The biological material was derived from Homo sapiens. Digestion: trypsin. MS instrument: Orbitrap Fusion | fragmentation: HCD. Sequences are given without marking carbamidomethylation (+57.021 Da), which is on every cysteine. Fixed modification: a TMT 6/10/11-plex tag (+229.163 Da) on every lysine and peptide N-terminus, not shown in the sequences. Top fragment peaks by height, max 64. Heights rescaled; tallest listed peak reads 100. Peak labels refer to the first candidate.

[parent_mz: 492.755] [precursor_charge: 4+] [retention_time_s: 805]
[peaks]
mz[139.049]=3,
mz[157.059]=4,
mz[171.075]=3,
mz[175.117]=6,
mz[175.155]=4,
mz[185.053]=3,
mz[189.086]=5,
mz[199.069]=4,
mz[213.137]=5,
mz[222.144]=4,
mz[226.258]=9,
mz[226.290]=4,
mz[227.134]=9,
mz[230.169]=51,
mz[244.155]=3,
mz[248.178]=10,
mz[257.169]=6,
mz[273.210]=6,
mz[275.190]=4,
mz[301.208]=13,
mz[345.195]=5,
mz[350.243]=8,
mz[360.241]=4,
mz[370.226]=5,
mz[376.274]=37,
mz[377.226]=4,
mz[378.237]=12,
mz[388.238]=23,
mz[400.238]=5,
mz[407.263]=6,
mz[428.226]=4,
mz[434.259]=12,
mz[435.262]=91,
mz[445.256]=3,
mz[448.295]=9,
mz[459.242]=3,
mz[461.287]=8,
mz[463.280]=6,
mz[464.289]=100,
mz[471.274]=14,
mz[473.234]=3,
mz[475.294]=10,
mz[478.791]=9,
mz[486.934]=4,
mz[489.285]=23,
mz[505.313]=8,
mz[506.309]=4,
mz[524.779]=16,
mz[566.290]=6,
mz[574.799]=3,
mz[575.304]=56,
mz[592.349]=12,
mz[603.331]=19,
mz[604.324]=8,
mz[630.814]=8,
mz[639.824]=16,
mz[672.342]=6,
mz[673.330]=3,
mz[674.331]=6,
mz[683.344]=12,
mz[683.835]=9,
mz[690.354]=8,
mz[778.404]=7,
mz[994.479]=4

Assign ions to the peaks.
376.274  y1
505.313  y2
592.349  y3
778.404  y5
524.779  y7^2+
575.304  y8^2+
639.824  y9^2+
683.344  y10^2+
301.208  b1
388.238  b2
489.285  b3
603.331  b4
690.354  b5
244.155  y2-H2O^2+
459.242  y6-NH3^2+
630.814  y9-H2O^2+
674.331  y10-H2O^2+
370.226  b2-H2O
471.274  b3-H2O
672.342  b5-H2O
673.330  b5-NH3
273.210  a1
360.241  a2
461.287  a3
171.075  int(ST-H2O)
189.086  int(ST)
230.169  intact tag

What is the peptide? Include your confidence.
ASTNSETNRGESEK (confidence 0.99)